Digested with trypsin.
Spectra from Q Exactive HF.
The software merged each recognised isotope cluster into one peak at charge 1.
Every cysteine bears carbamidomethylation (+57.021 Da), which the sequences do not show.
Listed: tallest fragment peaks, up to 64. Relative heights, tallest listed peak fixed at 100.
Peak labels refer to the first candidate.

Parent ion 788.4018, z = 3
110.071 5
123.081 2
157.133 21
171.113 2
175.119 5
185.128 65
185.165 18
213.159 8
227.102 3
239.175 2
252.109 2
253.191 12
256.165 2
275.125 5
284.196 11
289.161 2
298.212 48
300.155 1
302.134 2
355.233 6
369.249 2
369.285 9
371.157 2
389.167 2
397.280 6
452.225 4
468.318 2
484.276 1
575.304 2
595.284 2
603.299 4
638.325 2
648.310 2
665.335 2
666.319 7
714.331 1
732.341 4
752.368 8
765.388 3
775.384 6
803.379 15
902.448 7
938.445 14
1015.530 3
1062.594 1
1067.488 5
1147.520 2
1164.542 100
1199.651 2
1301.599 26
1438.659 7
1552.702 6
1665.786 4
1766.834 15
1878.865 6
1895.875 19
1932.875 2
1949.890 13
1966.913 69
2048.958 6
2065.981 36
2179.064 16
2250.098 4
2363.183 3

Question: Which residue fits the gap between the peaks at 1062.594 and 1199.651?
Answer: The gap comes to 137.057. The residue that fits is histidine (H), residue mass 137.059.

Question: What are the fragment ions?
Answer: 110.071 -> immonium H; 157.133 -> a2; 171.113 -> int. VA; 175.119 -> y1; 185.128 -> b2; 185.165 -> int. LV-CO; 213.159 -> int. LV; 227.102 -> int. PE; 252.109 -> int. NH; 275.125 -> int. HH; 284.196 -> int. ALV; 289.161 -> y2; 298.212 -> b3; 300.155 -> int. VAE; 302.134 -> int. AET; 355.233 -> int. ALVA; 369.285 -> a4; 389.167 -> int. NHH; 397.280 -> b4; 452.225 -> y3; 468.318 -> b5; 648.310 -> y5-NH3; 665.335 -> y5; 752.368 -> y6; 938.445 -> y7; 1062.594 -> b10; 1067.488 -> y8; 1147.520 -> y9-NH3; 1164.542 -> y9; 1199.651 -> b11; 1301.599 -> y10; 1438.659 -> y11; 1552.702 -> y12; 1665.786 -> y13; 1766.834 -> y14; 1878.865 -> y15-NH3; 1895.875 -> y15; 1949.890 -> y16-NH3; 1966.913 -> y16; 2048.958 -> y17-NH3; 2065.981 -> y17; 2179.064 -> y18; 2250.098 -> y19; 2363.183 -> precursor

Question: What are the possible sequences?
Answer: LALVAETLNHHPEWSNVYNR
Confidence: 0.99

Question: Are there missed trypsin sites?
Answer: Missed cleavages: none.

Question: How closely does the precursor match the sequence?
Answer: By calculation the m/z is 788.4012, which means an error of +0.7 ppm.